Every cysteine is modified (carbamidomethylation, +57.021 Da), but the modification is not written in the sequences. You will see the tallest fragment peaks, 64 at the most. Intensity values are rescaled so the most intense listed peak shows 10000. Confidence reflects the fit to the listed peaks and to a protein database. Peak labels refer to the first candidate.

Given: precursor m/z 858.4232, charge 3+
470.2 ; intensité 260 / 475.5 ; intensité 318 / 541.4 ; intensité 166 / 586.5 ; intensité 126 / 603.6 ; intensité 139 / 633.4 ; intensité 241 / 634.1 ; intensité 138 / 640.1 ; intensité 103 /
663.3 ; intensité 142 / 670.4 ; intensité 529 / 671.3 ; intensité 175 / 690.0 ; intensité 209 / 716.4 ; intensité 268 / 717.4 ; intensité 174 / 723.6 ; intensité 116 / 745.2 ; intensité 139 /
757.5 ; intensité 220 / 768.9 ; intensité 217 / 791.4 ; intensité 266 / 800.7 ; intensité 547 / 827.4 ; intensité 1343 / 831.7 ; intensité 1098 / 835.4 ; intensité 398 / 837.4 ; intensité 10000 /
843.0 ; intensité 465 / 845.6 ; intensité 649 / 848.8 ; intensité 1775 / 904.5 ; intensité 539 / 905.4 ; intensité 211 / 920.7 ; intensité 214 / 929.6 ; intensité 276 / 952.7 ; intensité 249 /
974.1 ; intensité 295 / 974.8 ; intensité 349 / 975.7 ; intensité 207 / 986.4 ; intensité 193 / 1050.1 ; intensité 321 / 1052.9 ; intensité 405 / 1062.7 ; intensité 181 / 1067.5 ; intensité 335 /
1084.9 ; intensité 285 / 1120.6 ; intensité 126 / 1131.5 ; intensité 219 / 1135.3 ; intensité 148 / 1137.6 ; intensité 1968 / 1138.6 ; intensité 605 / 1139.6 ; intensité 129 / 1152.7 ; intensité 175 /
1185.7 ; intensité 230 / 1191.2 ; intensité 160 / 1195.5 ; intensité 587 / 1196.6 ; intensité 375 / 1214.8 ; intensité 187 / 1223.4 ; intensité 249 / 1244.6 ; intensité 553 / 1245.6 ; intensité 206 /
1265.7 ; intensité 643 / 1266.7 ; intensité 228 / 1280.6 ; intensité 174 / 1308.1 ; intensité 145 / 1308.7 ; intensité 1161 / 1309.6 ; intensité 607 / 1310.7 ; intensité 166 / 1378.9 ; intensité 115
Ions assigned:
475.5  y5
716.4  y7
845.6  y8
1137.6  y10
1265.7  y11
633.4  y11²⁺
690.0  y12²⁺
952.7  y16²⁺
470.2  b4
670.4  b6
757.5  b7
904.5  b8
1067.5  b9
1195.5  b10
1308.7  b11
800.7  b13²⁺
929.6  b15²⁺
1050.1  b17²⁺
1185.7  b20²⁺
827.4  y8-H2O
671.3  b6 iso1
905.4  b8 iso1
1138.6  y10 iso1
1196.6  b10 iso1
1266.7  y11 iso1
1309.6  b11 iso1
Interpretation: (+26)-SRAEAESM(ox)YQIKYEELQSLAGK
Chance of being right: 85%
Alternatives: anything else (confidence 15%)
Mods: an acetaldehyde adduct on the N-terminus and oxidation on M8
Calculated monoisotopic mass: 2572.2479 Da
Error: -0.1 ppm
Bonds covered: 13 of 21
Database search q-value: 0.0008
Organism: Homo sapiens
Precursor neutral mass: 2572.248 Da
Order not fixed by the main ion series: S1-E4, A5-E6, L16-Q17, S18-A20, G21-K22

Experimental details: Organism of origin: Homo sapiens. Experimental condition: strain: MCF-7; material: cells; extract: immunoprecipitate, in-gel trypsin digest. Digestion of the proteins employed trypsin. Low-resolution MS/MS; allow 0.5 m/z on fragment masses.